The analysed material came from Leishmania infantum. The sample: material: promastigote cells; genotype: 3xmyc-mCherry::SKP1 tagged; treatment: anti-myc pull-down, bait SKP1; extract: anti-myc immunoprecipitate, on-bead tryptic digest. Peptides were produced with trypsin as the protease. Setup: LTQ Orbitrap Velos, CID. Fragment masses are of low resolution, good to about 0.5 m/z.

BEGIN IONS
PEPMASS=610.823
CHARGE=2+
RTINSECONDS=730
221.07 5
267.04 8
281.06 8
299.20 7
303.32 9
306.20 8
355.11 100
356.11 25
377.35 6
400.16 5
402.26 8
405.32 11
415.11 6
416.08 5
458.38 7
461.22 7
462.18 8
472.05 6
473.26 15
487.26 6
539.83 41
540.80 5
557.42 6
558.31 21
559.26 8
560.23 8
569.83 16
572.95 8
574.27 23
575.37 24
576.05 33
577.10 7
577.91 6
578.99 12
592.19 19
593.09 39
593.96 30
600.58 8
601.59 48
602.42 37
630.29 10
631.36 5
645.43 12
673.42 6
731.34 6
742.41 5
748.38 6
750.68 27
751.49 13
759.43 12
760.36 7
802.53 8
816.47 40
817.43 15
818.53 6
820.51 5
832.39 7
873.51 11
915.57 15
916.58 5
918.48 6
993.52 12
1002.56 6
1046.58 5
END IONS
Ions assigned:
303.32 y(2) +QR
402.26 y(3) +V
473.26 y(4) +A
574.27 y(5) +T
645.43 y(6) +A
759.43 y(7) +N
816.47 y(8) +G
915.57 y(9) +V
458.38 y(9)²⁺
539.83 y(10)²⁺ +Y
575.37 y(11)²⁺ +A
306.20 b(3) +AAY
405.32 b(4) +V
462.18 b(5) +G
748.38 b(8) +NAT
918.48 b(10) +AV
1046.58 b(11) +Q
557.42 y(5)-NH3
742.41 y(7)-NH3
558.31 b(6)-H2O
630.29 b(7)-NH3
731.34 b(8)-NH3
802.53 b(9)-NH3
377.35 a(4)
601.59 prec-H2O²⁺
631.36 b(7)-NH3+i
760.36 y(7)+i
817.43 y(8)+i
916.58 y(9)+i
Plausible peptides:
1. AAYVGNATAVQR (very high)
Calculated mass: 1219.6309 Da
Backbone bonds with an ion: 11 of 11
Observed mass: 1219.631 Da
Cleavage: one end was not made by the enzyme
Order not fixed by the main ion series: none